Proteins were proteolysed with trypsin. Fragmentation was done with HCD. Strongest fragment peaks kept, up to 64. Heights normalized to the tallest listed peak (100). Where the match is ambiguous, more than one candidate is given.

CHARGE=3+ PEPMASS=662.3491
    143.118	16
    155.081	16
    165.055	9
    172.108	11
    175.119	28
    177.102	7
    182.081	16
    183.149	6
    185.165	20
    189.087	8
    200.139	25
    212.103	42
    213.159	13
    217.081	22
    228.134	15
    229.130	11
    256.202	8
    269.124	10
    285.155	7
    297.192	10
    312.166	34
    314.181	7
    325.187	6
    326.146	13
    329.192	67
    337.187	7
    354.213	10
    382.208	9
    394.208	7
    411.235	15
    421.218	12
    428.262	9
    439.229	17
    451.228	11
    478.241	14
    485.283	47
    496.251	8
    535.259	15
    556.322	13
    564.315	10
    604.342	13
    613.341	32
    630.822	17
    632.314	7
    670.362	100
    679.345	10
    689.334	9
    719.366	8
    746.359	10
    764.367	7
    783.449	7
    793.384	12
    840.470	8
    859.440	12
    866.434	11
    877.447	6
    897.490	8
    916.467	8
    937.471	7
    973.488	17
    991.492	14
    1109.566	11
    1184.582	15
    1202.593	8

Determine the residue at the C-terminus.
That is arginine (R).

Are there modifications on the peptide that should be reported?
None.

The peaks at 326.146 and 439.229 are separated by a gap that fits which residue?
A difference of 113.083 is observed; it matches leucine or isoleucine (L/I), residue mass 113.084.

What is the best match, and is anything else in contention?
GGPGGLGGPGGLGGPGGLGGAGVPGR
Confidence: near certain

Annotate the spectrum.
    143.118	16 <?>
    155.081	16 <int(GP)>
    165.055	9 <?>
    172.108	11 <?>
    175.119	28 <y1+>
    177.102	7 <?>
    182.081	16 <?>
    183.149	6 <?>
    185.165	20 <?>
    189.087	8 <?>
    200.139	25 <?>
    212.103	42 <b3+>
    213.159	13 <?>
    217.081	22 <?>
    228.134	15 <int(GGL)>
    229.130	11 <?>
    256.202	8 <?>
    269.124	10 <b4+>
    285.155	7 <int(GGLG)>
    297.192	10 <?>
    312.166	34 <y3-NH3+>
    314.181	7 <?>
    325.187	6 <int(PGGL)>
    326.146	13 <b5+>
    329.192	67 <y3+>
    337.187	7 <?>
    354.213	10 <?>
    382.208	9 <int(PGGLG)>
    394.208	7 <?>
    411.235	15 <y4-NH3+>
    421.218	12 <b6-H2O+>
    428.262	9 <y4+>
    439.229	17 <b6+>
    451.228	11 <?>
    478.241	14 <b7-H2O+>
    485.283	47 <y5+>
    496.251	8 <b7+>
    535.259	15 <b8-H2O+>
    556.322	13 <y6+>
    564.315	10 <?>
    604.342	13 <?>
    613.341	32 <y7+>
    630.822	17 <?>
    632.314	7 <b9-H2O+>
    670.362	100 <y8+>
    679.345	10 <?>
    689.334	9 <b10-H2O+>
    719.366	8 <?>
    746.359	10 <b11-H2O+>
    764.367	7 <b11+>
    783.449	7 <y9+>
    793.384	12 <?>
    840.470	8 <y10+>
    859.440	12 <b12-H2O+>
    866.434	11 <?>
    877.447	6 <b12+>
    897.490	8 <y11+>
    916.467	8 <b13-H2O+>
    937.471	7 <?>
    973.488	17 <b14-H2O+>
    991.492	14 <b14+>
    1109.566	11 <?>
    1184.582	15 <b17-H2O+>
    1202.593	8 <b17+>

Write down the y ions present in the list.
y1, y3, y4, y5, y6, y7, y8, y9, y10 and y11.